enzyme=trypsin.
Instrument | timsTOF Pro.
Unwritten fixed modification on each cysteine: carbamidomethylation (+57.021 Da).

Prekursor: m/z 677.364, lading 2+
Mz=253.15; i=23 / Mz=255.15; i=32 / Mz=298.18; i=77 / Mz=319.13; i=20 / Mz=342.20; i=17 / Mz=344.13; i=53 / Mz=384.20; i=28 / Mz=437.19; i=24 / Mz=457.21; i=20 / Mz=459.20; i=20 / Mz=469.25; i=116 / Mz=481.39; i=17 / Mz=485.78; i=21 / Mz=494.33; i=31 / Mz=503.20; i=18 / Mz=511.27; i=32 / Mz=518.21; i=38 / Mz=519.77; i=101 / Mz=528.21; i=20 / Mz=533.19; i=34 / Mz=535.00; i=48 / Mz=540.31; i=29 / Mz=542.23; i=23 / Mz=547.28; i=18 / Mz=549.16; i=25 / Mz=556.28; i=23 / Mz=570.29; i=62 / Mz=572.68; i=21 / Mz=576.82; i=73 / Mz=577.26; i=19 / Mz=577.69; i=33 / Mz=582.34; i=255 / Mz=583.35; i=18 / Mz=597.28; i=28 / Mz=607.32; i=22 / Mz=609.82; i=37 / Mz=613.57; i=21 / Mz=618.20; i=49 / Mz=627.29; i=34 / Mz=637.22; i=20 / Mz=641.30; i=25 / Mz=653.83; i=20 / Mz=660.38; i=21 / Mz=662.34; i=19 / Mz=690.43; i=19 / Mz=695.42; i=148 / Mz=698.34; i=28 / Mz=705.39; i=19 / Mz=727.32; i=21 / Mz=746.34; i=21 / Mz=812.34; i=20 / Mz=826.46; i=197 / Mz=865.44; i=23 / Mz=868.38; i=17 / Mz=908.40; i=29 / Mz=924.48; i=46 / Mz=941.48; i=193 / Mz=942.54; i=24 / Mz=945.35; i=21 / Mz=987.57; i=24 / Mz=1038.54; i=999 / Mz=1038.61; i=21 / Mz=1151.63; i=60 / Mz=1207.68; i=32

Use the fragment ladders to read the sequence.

Since the precursor at m/z 677.364 has charge 2+, its neutral mass is 1352.713 Da.

y-ion series, C-terminus onward, starting at 19.018 (water plus a proton):
y ion 469.25: +450.23 = an unresolved gap
y ion 582.34: +113.09 = L/I
y ion 695.42: +113.08 = L/I
y ion 826.46: +131.04 = M
y ion 941.48: +115.02 = D
y ion 1038.54: +97.06 = P
y ion 1151.63: +113.09 = L/I
Gap from the last y ion to MH+: 202.09 = a gap, perhaps A + M, or T + T

What the steps support is <202.09>LPDMLL<450.23>; they leave the rest open. L = Leu or Ile.

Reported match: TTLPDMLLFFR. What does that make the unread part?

- TT: calculated 202.095, observed 202.09
- FFR: calculated 450.238, observed 450.23
Calculated mass 1352.716 Da; observed 1352.713 Da.

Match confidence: 99%
Labelled peaks:
y3 469.25
y4 582.34
y5 695.42
y6 826.46
y7 941.48
y8 1038.54
y8(2+) 519.77
y9 1151.63
b3-H2O 298.18
b6-H2O 641.30
int. LPDM 457.21
int. PDMLL 570.29